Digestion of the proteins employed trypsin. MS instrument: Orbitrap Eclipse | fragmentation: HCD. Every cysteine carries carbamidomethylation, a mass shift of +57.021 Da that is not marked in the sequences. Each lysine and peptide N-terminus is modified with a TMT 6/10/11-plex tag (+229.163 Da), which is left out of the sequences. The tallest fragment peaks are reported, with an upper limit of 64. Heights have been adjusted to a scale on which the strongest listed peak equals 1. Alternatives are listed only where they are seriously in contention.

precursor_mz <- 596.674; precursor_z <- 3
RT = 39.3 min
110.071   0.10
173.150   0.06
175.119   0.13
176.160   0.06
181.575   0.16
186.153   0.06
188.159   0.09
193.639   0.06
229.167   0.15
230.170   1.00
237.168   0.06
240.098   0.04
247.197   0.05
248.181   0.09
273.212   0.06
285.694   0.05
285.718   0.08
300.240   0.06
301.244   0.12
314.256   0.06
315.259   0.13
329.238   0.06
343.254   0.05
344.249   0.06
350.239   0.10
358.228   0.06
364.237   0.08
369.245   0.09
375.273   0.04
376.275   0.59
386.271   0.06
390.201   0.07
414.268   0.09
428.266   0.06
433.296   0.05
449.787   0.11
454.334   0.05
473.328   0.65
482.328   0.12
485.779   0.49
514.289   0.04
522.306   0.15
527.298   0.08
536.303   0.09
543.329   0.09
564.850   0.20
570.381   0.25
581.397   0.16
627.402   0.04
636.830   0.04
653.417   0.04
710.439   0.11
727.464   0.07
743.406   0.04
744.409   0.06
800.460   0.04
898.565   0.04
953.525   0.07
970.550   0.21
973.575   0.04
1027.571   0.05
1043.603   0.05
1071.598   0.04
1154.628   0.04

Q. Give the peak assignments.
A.
376.275  y1
473.328  y2
237.168  y2^2+
570.381  y3
285.694  y3^2+
386.271  b1
193.639  b1^2+
727.464  b4
364.237  b4^2+
428.266  b5^2+
970.550  b6
485.779  b6^2+
1071.598  b7
536.303  b7^2+
653.417  y4-64
800.460  y5-18
482.328  b2-17
581.397  b3-17
710.439  b4-17
953.525  b6-17
527.298  b7-18^2+
1154.628  b8-64
1043.603  a7
230.170  cleaved tag

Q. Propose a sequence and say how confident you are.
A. RIVEQDTM(+15.99)PPK
Confidence: 99%

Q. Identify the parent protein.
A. Putative ATP-dependent RNA helicase Pl10 (D1Pas1, P16381), residues 362 to 372; number of other genes with the same peptide: 2.